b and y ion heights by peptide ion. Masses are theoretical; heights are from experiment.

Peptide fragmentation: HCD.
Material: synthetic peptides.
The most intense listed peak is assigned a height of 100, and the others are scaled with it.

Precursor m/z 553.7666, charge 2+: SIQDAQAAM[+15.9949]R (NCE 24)
(175.119,8.6) "y_1",(201.123,39.6) "b_2",(322.154,10.1) "y_2",(329.182,20.8) "b_3",
(393.191,21.4) "y_3",(444.209,9.6) "b_4",(453.709,100.0) "y_8²⁺",(464.229,33.0) "y_4",
(510.251,8.4) "y_9²⁺",(515.246,13.5) "b_5",(592.287,33.6) "y_5",(643.305,7.4) "b_6",
(663.324,25.0) "y_6",(714.342,8.7) "b_7",(778.351,65.0) "y_7",(906.410,64.6) "y_8"

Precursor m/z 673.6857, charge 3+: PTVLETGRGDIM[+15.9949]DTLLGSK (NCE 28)
(147.113,6.5) "y_1",(199.108,62.0) "b_2",(234.145,6.8) "y_2",(291.166,15.4) "y_3",
(298.176,35.3) "b_3",(404.250,8.5) "y_4",(411.260,12.5) "b_4",(427.740,1.5) "b_8²⁺",
(440.726,1.1) "y_8²⁺",(497.268,1.1) "y_9²⁺",(513.764,7.4) "b_10²⁺",(517.334,2.9) "y_5",
(540.303,7.9) "b_5",(570.306,2.1) "b_11²⁺",(618.382,8.3) "y_6",(641.350,3.3) "b_6",
(643.824,2.2) "b_12²⁺",(661.343,2.3) "y_12²⁺",(689.853,14.2) "y_13²⁺",(701.338,4.2) "b_13²⁺",
(733.409,4.1) "y_7",(740.377,34.1) "y_14²⁺",(751.861,3.6) "b_14²⁺",(804.898,72.7) "y_15²⁺",
(808.403,2.3) "b_15²⁺",(861.441,93.8) "y_16²⁺",(864.945,1.5) "b_16²⁺",(880.444,5.1) "y_8",
(893.456,1.8) "b_17²⁺",(910.975,100.0) "y_17²⁺",(911.495,96.7) "b_9",(961.499,57.9) "y_18²⁺",
(993.529,3.6) "y_9",(1026.521,1.2) "b_10"

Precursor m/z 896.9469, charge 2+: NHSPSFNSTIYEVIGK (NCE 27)
(147.113,13.0) "y_1",(204.134,18.9) "y_2",(252.109,100.0) "b_2",(317.218,15.5) "y_3",
(339.141,60.1) "b_3",(416.287,6.9) "y_4",(543.254,3.1) "b_10²⁺",(545.329,4.1) "y_5",
(624.786,2.2) "b_11²⁺",(670.294,2.1) "b_6",(689.307,6.3) "b_12²⁺",(708.393,8.7) "y_6",
(727.880,2.9) "y_13²⁺",(738.841,3.7) "b_13²⁺",(771.396,6.9) "y_14²⁺",(784.337,2.0) "b_7",
(821.477,2.2) "y_7",(839.925,5.3) "y_15²⁺",(922.524,2.4) "y_8",(972.417,2.9) "b_9",
(1009.556,2.7) "y_9",(1085.501,5.1) "b_10",(1123.599,3.7) "y_10",(1248.564,1.5) "b_11",
(1270.668,2.3) "y_11",(1357.700,2.6) "y_12",(1377.607,4.1) "b_12",(1454.753,46.5) "y_13",
(1476.675,6.0) "b_13",(1541.785,21.7) "y_14",(1589.759,3.8) "b_14"

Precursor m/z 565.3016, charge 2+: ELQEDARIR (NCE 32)
(175.119,62.5) "y_1",(243.134,14.1) "b_2",(258.174,92.3) "y_4²⁺",(288.203,18.7) "y_2",
(315.688,29.6) "y_5²⁺",(371.193,13.5) "b_3",(380.209,8.3) "y_6²⁺",(444.238,49.7) "y_7²⁺",
(444.304,3.2) "y_3",(500.235,3.4) "b_4",(500.780,100.0) "y_8²⁺",(515.341,62.9) "y_4",
(615.262,9.1) "b_5",(630.368,18.2) "y_5",(759.411,16.9) "y_6",(842.400,24.7) "b_7",
(887.469,15.1) "y_7",(955.484,20.8) "b_8"